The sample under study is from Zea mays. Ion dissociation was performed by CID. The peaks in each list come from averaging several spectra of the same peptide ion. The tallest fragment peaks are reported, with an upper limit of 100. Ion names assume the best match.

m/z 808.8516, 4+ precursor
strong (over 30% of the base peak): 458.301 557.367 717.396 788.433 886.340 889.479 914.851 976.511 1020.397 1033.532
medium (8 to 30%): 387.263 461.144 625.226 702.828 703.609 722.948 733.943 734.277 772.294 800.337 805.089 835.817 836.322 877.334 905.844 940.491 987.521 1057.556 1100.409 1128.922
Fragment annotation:
387.263: y(3)
458.301: y(4)
557.367: y(5)
717.396: y(6)
788.433: y(7)
889.479: y(8)
976.511: y(9)
1033.532: y(10)
702.828: y(13)(2+)
625.226: b(5)
772.294: b(6)
835.817: b(14)(2+)
886.340: b(15)(2+)
914.851: b(16)(2+)
1020.397: b(18)(2+)
1100.409: b(19)(2+)
733.943: b(19)(3+)
1128.922: b(20)(2+)
877.334: b(15)-H2O(2+)
905.844: b(16)-H2O(2+)
734.277: b(19)(3+) 13C
836.322: b(14)(2+) 13C
Peptide: HDDWAFEEGPHSDFTGPNC[Carbamidomethyl]GSTAC[Carbamidomethyl]VALVR
Match confidence: very high
Modified residues: carbamidomethylation on C19 and carbamidomethylation on C24
Elemental formula: C138H198N40O47S2
Theoretical neutral mass: 3231.3774 Da
Matched intensity: 86%
Bond coverage: 14 of 28
Residues whose order the peaks leave open: H1-A5, E7-F14, P17-N18, L27-R29